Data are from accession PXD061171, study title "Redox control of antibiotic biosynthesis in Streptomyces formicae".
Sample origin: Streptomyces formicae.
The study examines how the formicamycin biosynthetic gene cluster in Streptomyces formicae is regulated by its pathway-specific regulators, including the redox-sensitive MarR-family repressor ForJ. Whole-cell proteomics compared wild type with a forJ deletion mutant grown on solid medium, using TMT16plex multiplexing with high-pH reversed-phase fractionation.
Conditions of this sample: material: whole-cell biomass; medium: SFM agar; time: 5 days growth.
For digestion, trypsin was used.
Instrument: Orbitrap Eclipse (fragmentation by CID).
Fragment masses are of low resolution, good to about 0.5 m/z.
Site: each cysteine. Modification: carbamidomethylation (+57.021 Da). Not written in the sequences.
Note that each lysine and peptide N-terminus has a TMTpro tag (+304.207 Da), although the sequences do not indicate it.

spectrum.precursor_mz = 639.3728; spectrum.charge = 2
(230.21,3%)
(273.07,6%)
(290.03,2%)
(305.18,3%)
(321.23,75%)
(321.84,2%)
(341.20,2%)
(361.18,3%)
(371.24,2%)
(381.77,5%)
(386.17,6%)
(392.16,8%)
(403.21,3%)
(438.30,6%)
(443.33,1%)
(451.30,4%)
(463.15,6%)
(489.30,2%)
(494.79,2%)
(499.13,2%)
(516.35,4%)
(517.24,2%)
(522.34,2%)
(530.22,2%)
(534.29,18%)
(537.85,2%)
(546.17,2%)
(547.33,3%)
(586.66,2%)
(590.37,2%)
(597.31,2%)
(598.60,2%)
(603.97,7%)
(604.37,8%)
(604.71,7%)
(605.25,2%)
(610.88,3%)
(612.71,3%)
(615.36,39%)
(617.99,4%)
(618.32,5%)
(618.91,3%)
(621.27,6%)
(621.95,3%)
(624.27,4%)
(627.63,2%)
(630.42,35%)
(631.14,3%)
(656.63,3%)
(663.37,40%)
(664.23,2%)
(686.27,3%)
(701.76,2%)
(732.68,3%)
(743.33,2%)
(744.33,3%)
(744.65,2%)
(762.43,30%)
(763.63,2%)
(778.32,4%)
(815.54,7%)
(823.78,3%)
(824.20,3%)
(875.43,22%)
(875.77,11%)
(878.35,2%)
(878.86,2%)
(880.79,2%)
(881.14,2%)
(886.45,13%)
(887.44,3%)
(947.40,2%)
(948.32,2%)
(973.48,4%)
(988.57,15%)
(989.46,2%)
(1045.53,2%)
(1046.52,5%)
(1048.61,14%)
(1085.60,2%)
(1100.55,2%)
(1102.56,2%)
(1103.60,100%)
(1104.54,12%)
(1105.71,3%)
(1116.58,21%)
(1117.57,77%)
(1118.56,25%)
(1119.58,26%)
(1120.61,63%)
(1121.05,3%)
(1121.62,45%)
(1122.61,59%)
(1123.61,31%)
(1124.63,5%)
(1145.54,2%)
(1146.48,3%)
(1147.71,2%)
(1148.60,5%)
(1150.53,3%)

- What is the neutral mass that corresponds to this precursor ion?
  Take the m/z, subtract 1.00728, multiply what remains by 2, and you get 1276.731 Da.

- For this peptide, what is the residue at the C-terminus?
  Arginine (R).

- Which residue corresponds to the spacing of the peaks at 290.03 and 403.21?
  The residue matching the gap of 113.18 is leucine or isoleucine (L/I), residue mass 113.08.

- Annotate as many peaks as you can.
  290.03 is y2+, 403.21 is y3+, 615.36 is y5+, 815.54 is y7+, 886.45 is y8+, 392.16 is b1+, 534.29 is b3+, 663.37 is b4+, 762.43 is b5+, 875.43 is b6+, 988.57 is b7+, 1103.60 is b8+, 273.07 is y2-NH3+, 386.17 is y3-NH3+, 1085.60 is b8-H2O+, 630.42 is precursor-H2O++, 664.23 is b4+ isotope, 763.63 is b5+ isotope, 887.44 is y8+ isotope, 989.46 is b7+ isotope, 1104.54 is b8+ isotope

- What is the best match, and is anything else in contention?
  SAAEVLIDR - secure

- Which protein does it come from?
  Putative ROK-family transcriptional regulator (KY5_0858c, A0A291Q308), residues 320 to 328.

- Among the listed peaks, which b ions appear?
  b1, b3, b4, b5, b6, b7 and b8.

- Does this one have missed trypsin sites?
  No missed cleavages.